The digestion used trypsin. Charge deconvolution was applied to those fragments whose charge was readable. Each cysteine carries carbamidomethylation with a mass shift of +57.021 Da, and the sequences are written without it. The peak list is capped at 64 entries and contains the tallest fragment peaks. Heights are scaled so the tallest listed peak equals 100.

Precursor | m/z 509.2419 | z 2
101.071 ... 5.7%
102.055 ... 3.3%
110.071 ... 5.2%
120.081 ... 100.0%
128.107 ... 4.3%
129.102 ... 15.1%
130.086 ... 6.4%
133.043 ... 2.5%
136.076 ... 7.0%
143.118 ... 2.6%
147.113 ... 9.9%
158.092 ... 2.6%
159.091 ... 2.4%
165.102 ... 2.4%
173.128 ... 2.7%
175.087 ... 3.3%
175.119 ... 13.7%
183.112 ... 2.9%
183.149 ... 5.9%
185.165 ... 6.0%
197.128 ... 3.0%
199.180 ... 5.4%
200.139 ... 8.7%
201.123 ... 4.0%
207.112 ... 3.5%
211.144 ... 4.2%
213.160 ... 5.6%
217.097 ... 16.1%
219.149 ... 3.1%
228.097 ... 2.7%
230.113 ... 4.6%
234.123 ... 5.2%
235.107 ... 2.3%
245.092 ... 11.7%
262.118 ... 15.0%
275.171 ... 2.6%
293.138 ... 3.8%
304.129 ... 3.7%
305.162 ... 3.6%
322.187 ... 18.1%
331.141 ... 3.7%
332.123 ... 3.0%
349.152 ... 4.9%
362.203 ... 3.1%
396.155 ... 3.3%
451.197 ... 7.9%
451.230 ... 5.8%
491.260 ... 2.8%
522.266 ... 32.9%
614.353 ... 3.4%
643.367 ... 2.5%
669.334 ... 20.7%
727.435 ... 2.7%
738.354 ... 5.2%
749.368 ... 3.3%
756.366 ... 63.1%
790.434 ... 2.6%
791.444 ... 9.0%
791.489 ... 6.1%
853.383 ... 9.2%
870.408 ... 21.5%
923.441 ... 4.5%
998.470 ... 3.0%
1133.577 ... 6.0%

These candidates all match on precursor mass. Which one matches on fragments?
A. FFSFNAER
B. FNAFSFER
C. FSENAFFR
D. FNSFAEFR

D, FNSFAEFR. Count the b and y ions that match: 2 for A, 5 for B, 4 for C and 9 for D.

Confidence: 99%
Fragment ions:
102.055: imm E
120.081: imm F
158.092: y1-NH3
175.119: y1
207.112: internal SF-CO
217.097: internal SF-H2O
234.123: a2
235.107: internal SF
245.092: b2-NH3
262.118: b2
305.162: y2-NH3
322.187: y2
331.141: b3-H2O
332.123: b3-NH3
349.152: b3
451.230: y3
522.266: y4
669.334: y5
738.354: y6-H2O
756.366: y6
853.383: y7-NH3
870.408: y7